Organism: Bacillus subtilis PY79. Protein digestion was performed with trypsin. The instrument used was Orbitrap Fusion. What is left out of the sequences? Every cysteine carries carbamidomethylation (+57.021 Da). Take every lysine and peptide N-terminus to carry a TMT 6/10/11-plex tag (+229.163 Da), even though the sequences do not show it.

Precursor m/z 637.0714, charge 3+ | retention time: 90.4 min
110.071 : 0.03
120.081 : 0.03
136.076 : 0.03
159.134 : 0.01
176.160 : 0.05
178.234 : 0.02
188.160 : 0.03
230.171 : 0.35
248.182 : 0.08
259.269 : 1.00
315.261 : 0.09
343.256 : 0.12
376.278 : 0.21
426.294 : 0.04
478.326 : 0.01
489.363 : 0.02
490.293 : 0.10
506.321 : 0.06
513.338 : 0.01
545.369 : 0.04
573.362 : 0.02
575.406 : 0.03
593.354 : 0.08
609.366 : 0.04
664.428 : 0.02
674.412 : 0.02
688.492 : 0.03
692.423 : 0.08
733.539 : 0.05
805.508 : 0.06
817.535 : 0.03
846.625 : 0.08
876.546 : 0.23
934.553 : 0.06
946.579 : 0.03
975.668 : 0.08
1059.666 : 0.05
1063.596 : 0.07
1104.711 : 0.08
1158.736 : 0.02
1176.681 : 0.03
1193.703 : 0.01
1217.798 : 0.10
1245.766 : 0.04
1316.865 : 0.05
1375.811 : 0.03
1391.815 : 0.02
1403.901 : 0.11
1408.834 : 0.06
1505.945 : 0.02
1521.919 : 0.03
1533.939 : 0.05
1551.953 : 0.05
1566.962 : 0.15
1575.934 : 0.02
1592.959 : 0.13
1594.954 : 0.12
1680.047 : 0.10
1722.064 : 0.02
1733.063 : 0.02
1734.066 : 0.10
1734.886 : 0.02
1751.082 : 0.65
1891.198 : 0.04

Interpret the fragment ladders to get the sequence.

With a charge of 3+, the precursor at m/z 637.0714 amounts to 1908.192 Da as a neutral molecule.

Series: y; read from: C-terminus; start: water plus a proton (19.018):
y1 376.278: +357.260 = K(+229.16)
y2 733.539: +357.261 = K(+229.16)
y3 846.625: +113.086 = L/I
y4 975.668: +129.043 = E
y5 1104.711: +129.043 = E
y6 1217.798: +113.087 = L/I
y7 1316.865: +99.067 = V
y8 1403.901: +87.036 = S
y9 1566.962: +163.061 = Y
The gap from the last y ion to the whole peptide (MH+) is 342.24, which corresponds to L/I with the terminal +229.16

b series, N-terminal end first, starting from the mass of a proton (1.007):
b1 343.256: +342.249 = L/I with the terminal +229.16
b2 506.321: +163.065 = Y
b3 593.354: +87.033 = S
b4 692.423: +99.069 = V
b5 805.508: +113.085 = L/I
b6 934.553: +129.045 = E
b7 1063.596: +129.043 = E
b8 1176.681: +113.085 = L/I
b9 1533.939: +357.258 = K(+229.16)
MH+ - H2O - last b ion: 357.25 = K(+229.16)

Record: peptide LYSVLEELKK, matched; mass 1908.190 Da, calculated. The mass differences alone cannot distinguish L from I.

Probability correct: 99%
Labelled peaks: imm. Y = 136.08, whole tag = 230.17, a1 = 315.26, b1 = 343.26, y1 = 376.28, a2 = 478.33, b2 = 506.32, b3 = 593.35, a4 = 664.43, b4-H2O = 674.41, b4 = 692.42, y2 = 733.54, b5 = 805.51, y3 = 846.63, b6 = 934.55, y4 = 975.67, b7 = 1063.60, y5 = 1104.71, b8 = 1176.68, y6 = 1217.80, y7 = 1316.87, y8 = 1403.90, a9 = 1505.95, b9 = 1533.94, y9 = 1566.96